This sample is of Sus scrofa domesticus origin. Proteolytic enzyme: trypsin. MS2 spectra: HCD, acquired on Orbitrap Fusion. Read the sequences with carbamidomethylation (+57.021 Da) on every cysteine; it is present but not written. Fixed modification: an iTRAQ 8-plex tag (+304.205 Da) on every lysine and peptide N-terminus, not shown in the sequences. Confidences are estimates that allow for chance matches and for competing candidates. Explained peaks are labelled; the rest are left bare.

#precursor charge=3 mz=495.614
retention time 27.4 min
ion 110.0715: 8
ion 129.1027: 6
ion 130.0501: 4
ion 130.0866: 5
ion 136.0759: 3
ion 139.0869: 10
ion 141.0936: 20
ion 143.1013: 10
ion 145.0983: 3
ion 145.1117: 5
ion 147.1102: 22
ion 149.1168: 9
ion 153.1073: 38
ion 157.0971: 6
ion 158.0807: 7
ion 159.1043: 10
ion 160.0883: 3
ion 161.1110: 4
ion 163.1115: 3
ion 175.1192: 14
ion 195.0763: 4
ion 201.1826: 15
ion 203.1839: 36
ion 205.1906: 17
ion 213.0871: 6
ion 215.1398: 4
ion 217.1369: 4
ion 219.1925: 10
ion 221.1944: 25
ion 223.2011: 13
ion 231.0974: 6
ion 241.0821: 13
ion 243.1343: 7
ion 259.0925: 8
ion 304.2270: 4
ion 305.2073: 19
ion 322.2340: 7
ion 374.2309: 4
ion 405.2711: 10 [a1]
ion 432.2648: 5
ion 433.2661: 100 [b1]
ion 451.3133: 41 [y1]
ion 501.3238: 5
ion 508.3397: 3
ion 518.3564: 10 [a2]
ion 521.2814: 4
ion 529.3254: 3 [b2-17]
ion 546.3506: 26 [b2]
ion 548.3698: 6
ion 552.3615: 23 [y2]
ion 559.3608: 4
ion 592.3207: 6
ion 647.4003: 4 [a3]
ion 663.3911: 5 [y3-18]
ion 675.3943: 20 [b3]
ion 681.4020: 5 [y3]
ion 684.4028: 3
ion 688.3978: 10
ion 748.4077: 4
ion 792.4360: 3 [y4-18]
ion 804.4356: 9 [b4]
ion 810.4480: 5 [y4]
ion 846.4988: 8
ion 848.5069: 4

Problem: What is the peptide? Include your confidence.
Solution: QLEEETK [almost certain, 99%]

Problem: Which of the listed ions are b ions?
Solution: b1, b2, b3 and b4.

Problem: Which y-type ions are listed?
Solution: y1, y2, y3 and y4.

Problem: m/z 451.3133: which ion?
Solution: What appears at m/z 451.3133 is y1, namely the last residue (K), charge 1+.